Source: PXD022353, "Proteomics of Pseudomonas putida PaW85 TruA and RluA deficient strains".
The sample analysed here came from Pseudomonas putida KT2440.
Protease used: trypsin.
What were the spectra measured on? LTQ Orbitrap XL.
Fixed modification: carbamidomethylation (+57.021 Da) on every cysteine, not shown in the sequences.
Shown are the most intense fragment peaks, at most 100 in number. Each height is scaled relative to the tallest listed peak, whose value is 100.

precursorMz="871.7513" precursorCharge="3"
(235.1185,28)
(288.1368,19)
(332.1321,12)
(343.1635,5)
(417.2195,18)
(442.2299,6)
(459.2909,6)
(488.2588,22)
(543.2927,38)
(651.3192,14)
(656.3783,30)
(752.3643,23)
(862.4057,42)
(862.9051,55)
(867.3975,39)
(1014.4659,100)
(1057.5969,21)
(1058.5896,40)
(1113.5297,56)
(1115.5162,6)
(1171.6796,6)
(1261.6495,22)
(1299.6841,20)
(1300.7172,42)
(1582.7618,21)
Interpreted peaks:
mz,ion
1014.47,y9
1113.53,y10
862.91,y16-H2O^2
867.40,y8
543.29,b6
656.38,b7
752.36,y7
488.26,y5
1582.76,y15
288.14,b3
417.22,y4
651.32,y6
ID: GVMLAAISQCPEGSVVFDTYAAGNR (confidence 0.90)
Calculated mass: 2612.2363 Da
Matched intensity: 63%
Bond coverage: 11 of 24
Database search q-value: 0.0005
Organism: Pseudomonas putida